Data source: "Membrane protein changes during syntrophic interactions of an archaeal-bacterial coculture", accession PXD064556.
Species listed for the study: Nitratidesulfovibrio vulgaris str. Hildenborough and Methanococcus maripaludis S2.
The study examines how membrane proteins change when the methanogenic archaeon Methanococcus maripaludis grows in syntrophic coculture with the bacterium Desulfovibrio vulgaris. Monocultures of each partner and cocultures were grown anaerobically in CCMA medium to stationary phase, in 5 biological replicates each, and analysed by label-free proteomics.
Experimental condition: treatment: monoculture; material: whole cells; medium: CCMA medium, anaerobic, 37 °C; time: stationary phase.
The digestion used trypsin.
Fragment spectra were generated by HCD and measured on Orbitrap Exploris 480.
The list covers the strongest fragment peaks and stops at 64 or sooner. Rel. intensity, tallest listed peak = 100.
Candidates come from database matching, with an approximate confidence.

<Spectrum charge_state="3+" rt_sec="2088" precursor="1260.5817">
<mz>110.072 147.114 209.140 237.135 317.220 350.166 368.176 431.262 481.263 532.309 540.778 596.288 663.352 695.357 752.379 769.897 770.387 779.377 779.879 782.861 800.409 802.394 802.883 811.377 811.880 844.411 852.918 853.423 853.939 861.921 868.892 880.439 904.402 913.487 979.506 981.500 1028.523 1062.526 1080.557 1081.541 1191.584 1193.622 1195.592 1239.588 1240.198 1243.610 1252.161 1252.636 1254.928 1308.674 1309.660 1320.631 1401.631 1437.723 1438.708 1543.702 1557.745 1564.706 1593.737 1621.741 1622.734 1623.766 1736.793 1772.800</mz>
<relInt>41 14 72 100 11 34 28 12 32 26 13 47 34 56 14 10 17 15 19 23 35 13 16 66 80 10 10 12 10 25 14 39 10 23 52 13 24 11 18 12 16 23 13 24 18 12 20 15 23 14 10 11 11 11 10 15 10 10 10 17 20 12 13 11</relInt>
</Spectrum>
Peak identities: 147.11: y1 +K; 317.22: y3 +GL; 431.26: y4 +N; 532.31: y5 +T; 663.35: y6 +M; 800.41: y7 +H; 913.49: y8 +L; 1028.52: y9 +D; 1191.58: y10 +Y; 1320.63: y11 +E; 1564.71: y13 +PM(ox); 782.86: y13++; 1621.74: y14 +G; 811.38: y14++; 1736.79: y15 +D; 868.89: y15++; 904.40: y16++ +A; 237.14: b2 +HV; 368.18: b3 +M; 481.26: b4 +I; 596.29: b5 +D; 695.36: b6 +V; 752.38: b7 +G; 880.44: b8 +Q; 979.51: b9 +V; 1080.56: b10 +T; 540.78: b10++; 1193.62: b11 +L; 1308.67: b12 +D; 1437.72: b13 +E; 1557.75: y14-CH4SO; 779.38: y14-CH4SO++; 350.17: b3-H2O; 861.92: b16-H2O++; 209.14: a2; 110.07: Imm-H; 779.88: y14-CH4SO++ 13C; 811.88: y14++ 13C; 1622.73: y14 13C
Possible sequences:
1. HVMIDVGQVTLDETTTMTADGPM(ox)EYDLHMTNGLK (confidence 99%)
Mods: oxidation on M23
Molecular formula: C159H255N41O57S4
Monoisotopic mass: 3778.7198 Da
Error: +0.9 ppm
Bonds covered: 26 of 33
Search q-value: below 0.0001
Precursor neutral mass: 3778.723 Da